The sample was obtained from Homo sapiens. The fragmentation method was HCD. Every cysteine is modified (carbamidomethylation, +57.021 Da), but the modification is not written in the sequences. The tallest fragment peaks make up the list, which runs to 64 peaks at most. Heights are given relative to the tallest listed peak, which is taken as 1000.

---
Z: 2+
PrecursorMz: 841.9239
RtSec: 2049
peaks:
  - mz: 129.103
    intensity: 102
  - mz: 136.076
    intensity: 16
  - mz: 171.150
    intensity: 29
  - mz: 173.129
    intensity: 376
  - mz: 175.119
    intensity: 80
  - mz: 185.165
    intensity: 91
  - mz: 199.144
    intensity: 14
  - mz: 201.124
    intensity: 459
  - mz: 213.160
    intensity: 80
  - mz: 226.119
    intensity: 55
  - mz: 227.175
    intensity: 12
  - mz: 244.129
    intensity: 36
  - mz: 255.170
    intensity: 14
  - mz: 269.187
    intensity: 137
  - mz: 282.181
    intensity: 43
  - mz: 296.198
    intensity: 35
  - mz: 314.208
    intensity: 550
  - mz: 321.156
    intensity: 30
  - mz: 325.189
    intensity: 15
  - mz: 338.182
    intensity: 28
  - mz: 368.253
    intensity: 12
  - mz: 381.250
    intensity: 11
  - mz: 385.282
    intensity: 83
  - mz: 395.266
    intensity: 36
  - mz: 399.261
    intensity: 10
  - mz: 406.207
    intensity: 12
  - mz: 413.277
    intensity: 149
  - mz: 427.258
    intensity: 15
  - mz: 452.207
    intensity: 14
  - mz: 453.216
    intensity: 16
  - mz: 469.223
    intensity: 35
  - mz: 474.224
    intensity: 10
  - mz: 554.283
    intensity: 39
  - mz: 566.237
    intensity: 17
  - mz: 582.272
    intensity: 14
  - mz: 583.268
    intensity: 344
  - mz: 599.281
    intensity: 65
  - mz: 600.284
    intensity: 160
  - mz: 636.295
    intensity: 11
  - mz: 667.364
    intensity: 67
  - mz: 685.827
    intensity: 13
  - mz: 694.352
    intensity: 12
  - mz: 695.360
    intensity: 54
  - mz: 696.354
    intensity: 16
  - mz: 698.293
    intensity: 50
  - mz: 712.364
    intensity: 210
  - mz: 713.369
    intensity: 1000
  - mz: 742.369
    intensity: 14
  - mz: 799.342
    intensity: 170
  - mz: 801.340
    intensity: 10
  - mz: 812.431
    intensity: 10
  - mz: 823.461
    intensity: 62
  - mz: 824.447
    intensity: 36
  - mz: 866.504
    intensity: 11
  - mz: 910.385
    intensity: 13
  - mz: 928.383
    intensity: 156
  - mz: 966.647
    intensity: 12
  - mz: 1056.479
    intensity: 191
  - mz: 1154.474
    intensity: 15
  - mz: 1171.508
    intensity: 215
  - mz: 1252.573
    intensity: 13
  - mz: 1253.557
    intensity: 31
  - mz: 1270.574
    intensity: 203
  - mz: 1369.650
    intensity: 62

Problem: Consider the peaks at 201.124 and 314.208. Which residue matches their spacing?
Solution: The gap comes to 113.084. The residue that fits is leucine or isoleucine (L/I), residue mass 113.084.

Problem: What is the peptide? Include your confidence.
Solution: SLLVVDKETDNMYR
Probability: 99%

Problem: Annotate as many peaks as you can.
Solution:
b3: 314.21
b2: 201.12
a2: 173.13
y4: 583.27
y9: 1171.51
y10: 1270.57
y8: 1056.48
y6: 799.34
y7: 928.38
b4: 413.28
int. LV-CO: 185.17
a4: 385.28
y1: 175.12
int. LV: 213.16
y11: 1369.65
y5: 698.29
b4-H2O: 395.27
int. DK: 244.13
b3-H2O: 296.20
y3: 469.22
y10-NH3: 1253.56
y2-NH3: 321.16
int. VV-CO: 171.15
y2: 338.18
y4-NH3: 566.24
imm(Y): 136.08
y9-NH3: 1154.47
int. LVVD: 427.26
int. VV: 199.14
y10-H2O: 1252.57
int. LL: 227.18
b8-H2O: 866.50
int. DKET: 474.22

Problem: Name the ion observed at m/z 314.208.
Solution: m/z 314.208 is identified as b3, representing the first 3 residues (SLL), charge 1+.

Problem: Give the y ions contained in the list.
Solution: y1, y2, y3, y4, y5, y6, y7, y8, y9, y10 and y11.

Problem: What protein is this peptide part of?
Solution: Na(+)/H(+) exchange regulatory cofactor NHE-RF3 (PDZK1, Q5T2W1), residues 316 to 329 (shared; other genes: 1).

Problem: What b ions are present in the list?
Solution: b2, b3 and b4.